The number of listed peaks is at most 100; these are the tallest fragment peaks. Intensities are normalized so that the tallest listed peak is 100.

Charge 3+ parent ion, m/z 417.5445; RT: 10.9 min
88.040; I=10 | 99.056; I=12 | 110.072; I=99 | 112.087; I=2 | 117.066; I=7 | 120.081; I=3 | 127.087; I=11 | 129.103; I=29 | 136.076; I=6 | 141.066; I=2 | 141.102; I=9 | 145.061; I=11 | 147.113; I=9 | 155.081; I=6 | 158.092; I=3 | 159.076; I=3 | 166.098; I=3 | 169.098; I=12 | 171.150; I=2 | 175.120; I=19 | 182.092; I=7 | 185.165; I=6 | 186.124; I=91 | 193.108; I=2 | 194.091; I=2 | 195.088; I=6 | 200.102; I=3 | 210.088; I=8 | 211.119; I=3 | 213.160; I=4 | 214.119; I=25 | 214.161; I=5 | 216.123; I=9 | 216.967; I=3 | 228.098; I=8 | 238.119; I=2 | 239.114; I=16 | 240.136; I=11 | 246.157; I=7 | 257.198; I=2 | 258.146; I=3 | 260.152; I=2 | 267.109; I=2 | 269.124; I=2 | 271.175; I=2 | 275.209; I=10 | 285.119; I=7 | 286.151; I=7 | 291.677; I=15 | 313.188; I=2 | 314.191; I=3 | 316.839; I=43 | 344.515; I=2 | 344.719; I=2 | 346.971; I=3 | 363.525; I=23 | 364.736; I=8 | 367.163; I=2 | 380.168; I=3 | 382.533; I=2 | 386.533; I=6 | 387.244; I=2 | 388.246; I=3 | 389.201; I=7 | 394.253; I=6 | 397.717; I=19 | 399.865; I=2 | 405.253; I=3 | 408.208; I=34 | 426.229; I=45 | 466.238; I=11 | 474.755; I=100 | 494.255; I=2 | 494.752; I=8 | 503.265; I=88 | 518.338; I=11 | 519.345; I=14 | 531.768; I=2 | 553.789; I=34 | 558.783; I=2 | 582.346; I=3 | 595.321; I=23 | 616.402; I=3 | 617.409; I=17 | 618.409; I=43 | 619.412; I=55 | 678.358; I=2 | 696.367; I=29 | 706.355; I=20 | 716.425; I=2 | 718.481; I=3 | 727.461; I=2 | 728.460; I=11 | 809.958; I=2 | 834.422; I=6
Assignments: 175.120 = y_1, 582.346 = y_5, 291.677 = y_5++, 397.717 = y_7++, 426.229 = y_8++, 474.755 = y_9++, 503.265 = y_10++, 553.789 = y_11++, 145.061 = b_2, 158.092 = y_1-NH3, 389.201 = y_7-NH3++, 834.422 = y_8-NH3, 466.238 = y_9-NH3++, 494.752 = y_10-NH3++, 228.098 = b_3-H2O, 285.119 = b_4-H2O, 117.066 = a_2, 367.163 = int(PGPD), 88.040 = Imm-D, 112.087 = Imm-R-NH3
Matches:
1) GSTGPGPDRPGPR | 99%
Elemental formula: C51H83N19O18; Calculated mass: 1249.6163 Da; Precursor mass error: -3.7 ppm; Share of listed intensity explained: 33%; From protein: PLL-like beta propeller domain-containing protein (FRAAL2217, Q0RNM0)

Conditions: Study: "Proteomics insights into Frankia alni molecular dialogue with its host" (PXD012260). Origin (species): Frankia alni ACN14a. Proteins were proteolysed with trypsin. Acquisition instrument: Q Exactive.